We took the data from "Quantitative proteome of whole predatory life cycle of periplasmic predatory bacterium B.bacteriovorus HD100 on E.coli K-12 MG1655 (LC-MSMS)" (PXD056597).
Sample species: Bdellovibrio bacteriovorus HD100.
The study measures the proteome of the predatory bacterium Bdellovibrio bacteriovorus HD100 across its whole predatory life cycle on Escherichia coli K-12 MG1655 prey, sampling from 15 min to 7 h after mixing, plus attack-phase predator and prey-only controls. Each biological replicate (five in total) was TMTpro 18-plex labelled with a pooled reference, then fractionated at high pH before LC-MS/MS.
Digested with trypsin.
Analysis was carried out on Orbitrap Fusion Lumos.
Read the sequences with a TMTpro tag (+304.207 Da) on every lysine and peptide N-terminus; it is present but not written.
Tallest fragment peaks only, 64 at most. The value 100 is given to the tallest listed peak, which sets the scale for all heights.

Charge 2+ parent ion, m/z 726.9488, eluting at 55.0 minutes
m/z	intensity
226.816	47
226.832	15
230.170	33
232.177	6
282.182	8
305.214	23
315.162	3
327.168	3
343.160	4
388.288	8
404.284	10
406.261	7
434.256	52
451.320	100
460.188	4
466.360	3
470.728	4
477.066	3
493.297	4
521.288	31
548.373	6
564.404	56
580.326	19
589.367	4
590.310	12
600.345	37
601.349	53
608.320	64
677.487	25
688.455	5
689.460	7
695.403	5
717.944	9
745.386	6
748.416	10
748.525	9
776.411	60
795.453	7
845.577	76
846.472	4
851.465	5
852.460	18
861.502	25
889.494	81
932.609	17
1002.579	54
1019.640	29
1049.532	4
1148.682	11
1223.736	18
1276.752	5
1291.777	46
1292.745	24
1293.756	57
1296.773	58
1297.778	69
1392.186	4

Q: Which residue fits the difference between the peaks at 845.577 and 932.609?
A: The gap is 87.032, which matches serine (S), residue mass 87.032.

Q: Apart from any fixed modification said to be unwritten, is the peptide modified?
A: No modification to report.

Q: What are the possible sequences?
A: ESSPAIIK
Certainty: 99%
Next best: none found

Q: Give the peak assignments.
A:
m/z 451.320: y_1
m/z 889.494: b_6
m/z 845.577: y_5
m/z 608.320: b_3
m/z 776.411: b_5
m/z 564.404: y_2
m/z 1002.579: b_7
m/z 434.256: b_1
m/z 521.288: b_2
m/z 1019.640: y_7
m/z 861.502: a_6
m/z 677.487: y_3
m/z 305.214: cleaved tag
m/z 580.326: a_3
m/z 932.609: y_6
m/z 590.310: b_3-H2O
m/z 748.416: a_5
m/z 748.525: y_4
m/z 717.944: prec-H2O++
m/z 282.182: int. PAI
m/z 406.261: a_1
m/z 343.160: int. SSPA
m/z 493.297: a_2

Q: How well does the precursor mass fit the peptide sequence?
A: Theoretical m/z = 726.9495, thus error = -1.0 ppm.